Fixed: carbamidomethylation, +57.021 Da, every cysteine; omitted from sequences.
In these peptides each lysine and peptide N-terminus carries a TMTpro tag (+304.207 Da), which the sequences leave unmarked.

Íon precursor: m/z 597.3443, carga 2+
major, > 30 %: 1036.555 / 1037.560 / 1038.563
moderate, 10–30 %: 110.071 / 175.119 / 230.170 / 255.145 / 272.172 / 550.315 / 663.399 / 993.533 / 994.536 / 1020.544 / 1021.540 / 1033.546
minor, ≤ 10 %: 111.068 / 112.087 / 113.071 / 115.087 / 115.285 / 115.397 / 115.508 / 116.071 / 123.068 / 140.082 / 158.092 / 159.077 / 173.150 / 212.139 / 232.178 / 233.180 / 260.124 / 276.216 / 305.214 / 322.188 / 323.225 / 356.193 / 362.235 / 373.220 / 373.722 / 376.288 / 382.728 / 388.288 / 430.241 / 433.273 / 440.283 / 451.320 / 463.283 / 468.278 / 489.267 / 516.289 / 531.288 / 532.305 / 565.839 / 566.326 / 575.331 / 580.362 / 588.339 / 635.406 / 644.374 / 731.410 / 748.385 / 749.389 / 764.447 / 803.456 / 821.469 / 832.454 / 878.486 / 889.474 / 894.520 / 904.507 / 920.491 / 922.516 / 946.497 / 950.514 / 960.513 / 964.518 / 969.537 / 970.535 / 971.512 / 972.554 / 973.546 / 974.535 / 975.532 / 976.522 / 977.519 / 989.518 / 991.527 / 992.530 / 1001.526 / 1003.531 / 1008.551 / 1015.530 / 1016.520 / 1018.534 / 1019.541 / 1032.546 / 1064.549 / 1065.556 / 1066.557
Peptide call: GTSLTGTPR (99%)
Modified residues: only the fixed ones
Calculated monoisotopic mass: 1192.6736 Da
Error: +0.3 ppm
Share of listed intensity explained: 24%
Backbone bonds with an ion: 8 of 8
Protein's organism: Mus musculus
Measured neutral mass: 1192.674 Da
Peak labels:
* 112.087 = immonium R-NH3
* 158.092 = y1-NH3
* 175.119 = y1
* 255.145 = y2-NH3
* 260.124 = int(TGT)
* 272.172 = y2
* 305.214 = intact tag
* 356.193 = y3-NH3
* 362.235 = b1
* 373.220 = y3
* 430.241 = y4
* 463.283 = b2
* 531.288 = y5
* 532.305 = b3-H2O
* 550.315 = b3
* 588.339 = precursor-H2O²⁺
* 635.406 = a4
* 644.374 = y6
* 663.399 = b4
* 731.410 = y7
* 764.447 = b5
* 803.456 = b6-H2O
* 821.469 = b6
* 832.454 = y8
* 894.520 = a7
* 904.507 = b7-H2O
* 922.516 = b7

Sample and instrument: Species sampled: Mus musculus. Conditions of this sample: material: hematopoietic progenitor cells; extract: total proteome; mixed genotypes: Csnk1a1 wild type, heterozygous floxed, haploinsufficient, E98V mutant; fraction: 28. Proteolysis: trypsin. Fragmentation: HCD; instrument: Orbitrap Exploris 480.